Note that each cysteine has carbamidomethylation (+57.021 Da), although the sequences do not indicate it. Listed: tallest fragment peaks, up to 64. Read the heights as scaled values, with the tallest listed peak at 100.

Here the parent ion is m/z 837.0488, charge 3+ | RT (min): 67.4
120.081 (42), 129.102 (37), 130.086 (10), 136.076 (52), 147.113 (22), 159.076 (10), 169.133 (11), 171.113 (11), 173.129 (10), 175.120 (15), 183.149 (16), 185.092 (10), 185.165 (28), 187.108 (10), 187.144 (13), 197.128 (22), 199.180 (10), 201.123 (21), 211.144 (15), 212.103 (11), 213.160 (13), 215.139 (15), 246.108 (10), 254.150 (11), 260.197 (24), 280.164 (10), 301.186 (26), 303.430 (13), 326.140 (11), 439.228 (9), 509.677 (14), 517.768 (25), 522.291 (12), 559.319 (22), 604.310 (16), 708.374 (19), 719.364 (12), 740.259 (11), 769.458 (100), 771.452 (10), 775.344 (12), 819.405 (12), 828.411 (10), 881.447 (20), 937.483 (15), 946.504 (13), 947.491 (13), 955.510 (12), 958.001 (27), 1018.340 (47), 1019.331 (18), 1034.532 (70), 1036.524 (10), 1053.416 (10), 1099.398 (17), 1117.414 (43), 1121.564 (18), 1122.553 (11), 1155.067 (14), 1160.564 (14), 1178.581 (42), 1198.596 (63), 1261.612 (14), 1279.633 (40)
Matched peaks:
mz,ion
120.081,imm F
129.102,y1-H2O
130.086,y1-NH3
136.076,imm Y
147.113,y1
159.076,internal-TG
185.092,internal-SP
185.165,internal-VI-CO
187.144,internal-IT-CO
197.128,internal-IT-H2O
213.160,internal-VI
215.139,internal-IT
246.108,b3
260.197,y2
517.768,y8^2+
522.291,y4
708.374,y5
740.259,b7
775.344,internal-PTQWFD
819.405,y6-NH3
937.483,y7
1018.340,b9
1034.532,y8
1053.416,b10-CH4SO
1099.398,b10-H2O
1117.414,b10
1121.564,y9
1160.564,y10-H2O
1178.581,y10
1261.612,y11-H2O
1279.633,y11
Match: TSGAM[+15.9949]EM[+15.9949]YDVITGSPTQWFDLK 99%
Molecular formula: C110H165N25O38S2; Matched intensity: 55%; Backbone bonds with an ion: 13 of 21; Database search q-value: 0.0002; Residues the ladder does not order: T1-G3, A4-M7, Y8-D9, T16-Q17, F19-D20

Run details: Enzyme used for proteolysis: trypsin. How were the ions fragmented? By HCD.